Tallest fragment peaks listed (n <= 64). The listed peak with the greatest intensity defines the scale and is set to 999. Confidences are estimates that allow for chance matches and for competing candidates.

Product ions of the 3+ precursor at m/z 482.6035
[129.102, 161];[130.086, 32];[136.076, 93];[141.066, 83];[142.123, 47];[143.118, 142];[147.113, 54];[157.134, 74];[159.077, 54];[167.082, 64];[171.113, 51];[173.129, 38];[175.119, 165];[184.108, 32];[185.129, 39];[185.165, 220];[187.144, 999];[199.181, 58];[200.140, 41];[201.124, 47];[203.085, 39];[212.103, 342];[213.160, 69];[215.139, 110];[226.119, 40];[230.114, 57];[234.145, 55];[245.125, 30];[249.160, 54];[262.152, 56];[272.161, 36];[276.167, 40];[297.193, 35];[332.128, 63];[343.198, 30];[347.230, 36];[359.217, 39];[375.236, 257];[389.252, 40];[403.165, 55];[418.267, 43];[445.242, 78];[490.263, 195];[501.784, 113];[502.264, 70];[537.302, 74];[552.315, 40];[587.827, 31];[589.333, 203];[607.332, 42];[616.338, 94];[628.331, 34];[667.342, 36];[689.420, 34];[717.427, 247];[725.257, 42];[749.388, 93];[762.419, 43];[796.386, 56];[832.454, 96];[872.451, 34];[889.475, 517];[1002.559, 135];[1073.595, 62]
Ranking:
1. TLGTALGDKVDISR (99%)
Monoisotopic mass: 1444.7886 Da | Precursor mass error: +0.1 ppm | Backbone bonds with an ion: 12 of 13 | Protein match: Autotransporter beta-domain protein (HMPREF0397_1283, D5RDJ8) | Protein's organism: Fusobacterium nucleatum | Order taken from the database: T1-L2
Matched peaks:
  175.119 y1+
  262.152 y2+
  375.236 y3+
  490.263 y4+
  589.333 y5+
  717.427 y6+
  359.217 y6++
  832.454 y7+
  889.475 y8+
  445.242 y8++
  1002.559 y9+
  501.784 y9++
  1073.595 y10+
  537.302 y10++
  587.827 y11++
  616.338 y12++
  215.139 b2+
  272.161 b3+
  245.125 y2-NH3+
  872.451 y8-NH3+
  607.332 y12-H2O++
  187.144 a2+
  141.066 int. GT-H2O
  143.118 int. LG-CO
  157.134 int. AL-CO
  159.077 int. GT
  171.113 int. LG
  173.129 int. IS-CO
  185.129 int. AL
  201.124 int. IS
  212.103 int. GTA-H2O
  230.114 int. GTA
  343.198 int. DKV

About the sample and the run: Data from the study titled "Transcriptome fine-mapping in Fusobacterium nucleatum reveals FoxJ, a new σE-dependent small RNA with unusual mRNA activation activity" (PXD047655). In terms of species, the sample is from Fusobacterium nucleatum subsp. nucleatum ATCC 23726. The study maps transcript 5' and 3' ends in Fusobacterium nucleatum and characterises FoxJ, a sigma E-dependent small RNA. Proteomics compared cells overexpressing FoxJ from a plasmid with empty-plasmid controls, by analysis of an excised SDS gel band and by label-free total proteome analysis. Recorded for this sample: strain: ATCC 23726; material: cells; genome: NZ_CP028109.1. Digestion protease: trypsin. For these measurements the instrument was Orbitrap Fusion and fragmentation was done by HCD.